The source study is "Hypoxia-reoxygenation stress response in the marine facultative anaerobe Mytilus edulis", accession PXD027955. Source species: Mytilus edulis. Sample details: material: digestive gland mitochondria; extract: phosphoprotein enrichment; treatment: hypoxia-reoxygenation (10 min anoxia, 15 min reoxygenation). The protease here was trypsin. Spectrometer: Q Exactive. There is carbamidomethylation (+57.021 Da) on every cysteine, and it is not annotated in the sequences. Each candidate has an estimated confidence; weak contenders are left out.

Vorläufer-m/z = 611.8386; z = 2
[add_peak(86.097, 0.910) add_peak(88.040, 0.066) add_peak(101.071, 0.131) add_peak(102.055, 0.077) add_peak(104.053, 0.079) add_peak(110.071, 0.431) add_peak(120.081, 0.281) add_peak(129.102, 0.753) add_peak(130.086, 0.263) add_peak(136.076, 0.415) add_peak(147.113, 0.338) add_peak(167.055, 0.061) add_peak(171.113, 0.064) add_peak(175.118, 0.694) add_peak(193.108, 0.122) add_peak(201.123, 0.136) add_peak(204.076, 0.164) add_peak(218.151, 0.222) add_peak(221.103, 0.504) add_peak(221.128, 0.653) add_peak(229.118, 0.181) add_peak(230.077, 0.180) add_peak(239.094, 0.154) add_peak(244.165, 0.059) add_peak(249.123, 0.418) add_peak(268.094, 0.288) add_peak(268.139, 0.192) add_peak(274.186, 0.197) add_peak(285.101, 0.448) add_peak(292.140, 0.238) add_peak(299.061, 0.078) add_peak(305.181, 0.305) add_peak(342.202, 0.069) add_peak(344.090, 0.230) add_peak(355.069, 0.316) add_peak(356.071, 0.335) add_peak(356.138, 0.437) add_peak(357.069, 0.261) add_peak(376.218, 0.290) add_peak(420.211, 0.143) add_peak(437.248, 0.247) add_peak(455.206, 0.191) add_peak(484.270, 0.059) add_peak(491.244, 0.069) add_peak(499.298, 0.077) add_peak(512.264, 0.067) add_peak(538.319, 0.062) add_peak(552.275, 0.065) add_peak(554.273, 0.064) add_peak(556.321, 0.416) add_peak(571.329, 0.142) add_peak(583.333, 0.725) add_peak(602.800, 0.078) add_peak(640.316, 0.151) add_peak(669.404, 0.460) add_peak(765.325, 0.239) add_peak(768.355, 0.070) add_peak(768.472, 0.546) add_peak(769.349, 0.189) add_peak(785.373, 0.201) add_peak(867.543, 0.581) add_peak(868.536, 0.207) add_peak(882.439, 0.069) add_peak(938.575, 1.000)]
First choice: M(ox)HAVVLGPGLGR
Match probability: 99%
Elemental formula: C53H91N17O14S; Calculated monoisotopic mass: 1221.6652 Da; Error: -2.1 ppm; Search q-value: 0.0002
Peak labels: 938.58 is y10, 86.10 is imm. L/I, 175.12 is y1, 867.54 is y9, 768.47 is y8, 221.10 is b2-CH4SO, 669.40 is y7, 285.10 is b2, 356.14 is b3, 110.07 is imm. H, 556.32 is y6, 292.14 is b3-CH4SO, 455.21 is b4, 104.05 is imm. M, 499.30 is y5, 554.27 is b5, 538.32 is y11^2